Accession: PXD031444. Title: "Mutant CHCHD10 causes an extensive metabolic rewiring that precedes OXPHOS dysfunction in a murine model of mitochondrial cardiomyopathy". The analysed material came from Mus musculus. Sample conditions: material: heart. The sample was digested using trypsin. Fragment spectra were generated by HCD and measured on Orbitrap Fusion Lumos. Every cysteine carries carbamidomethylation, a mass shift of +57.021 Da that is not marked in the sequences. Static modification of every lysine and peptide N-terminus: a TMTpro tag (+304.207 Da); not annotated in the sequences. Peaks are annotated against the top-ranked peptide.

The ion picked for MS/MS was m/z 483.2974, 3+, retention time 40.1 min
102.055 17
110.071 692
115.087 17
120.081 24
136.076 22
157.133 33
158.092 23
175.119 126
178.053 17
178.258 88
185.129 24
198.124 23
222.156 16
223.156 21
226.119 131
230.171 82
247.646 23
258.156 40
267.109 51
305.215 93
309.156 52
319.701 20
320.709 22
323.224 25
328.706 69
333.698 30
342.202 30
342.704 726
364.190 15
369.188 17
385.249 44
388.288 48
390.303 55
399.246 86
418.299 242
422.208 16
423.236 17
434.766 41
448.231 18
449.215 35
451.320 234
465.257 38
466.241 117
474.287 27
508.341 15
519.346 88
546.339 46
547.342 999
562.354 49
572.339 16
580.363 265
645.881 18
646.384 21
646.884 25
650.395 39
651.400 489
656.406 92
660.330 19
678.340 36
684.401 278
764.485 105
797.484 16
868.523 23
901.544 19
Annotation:
* 102.055 = Imm-E
* 110.071 = Imm-H
* 157.133 = int LA-28
* 185.129 = int LA
* 267.109 = int EH
* 305.215 = whole tag
* 333.698 = b3-18(2+)
* 342.704 = b3(2+)
* 390.303 = a1
* 399.246 = b4(2+)
* 418.299 = b1
* 434.766 = b5(2+)
* 451.320 = y1
* 519.346 = a2
* 547.342 = b2
* 562.354 = y2-18
* 580.363 = y2
* 651.400 = y3
* 656.406 = a3
* 684.401 = b3
* 764.485 = y4
* 797.484 = b4
* 868.523 = b5
* 901.544 = y5
Likeliest peptide: LEHLAEK
ID confidence: 99%
Next best: n/a
PTMs: only the fixed ones | Elemental formula: C53[13C]14H112N12[15N]4O18 | Calculated monoisotopic mass: 1446.8692 Da | Backbone bonds with an ion: 6 of 6 | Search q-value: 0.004 | Protein: Alpha-actinin-2 (Actn2, Q9JI91) | Stretches of unproven order: none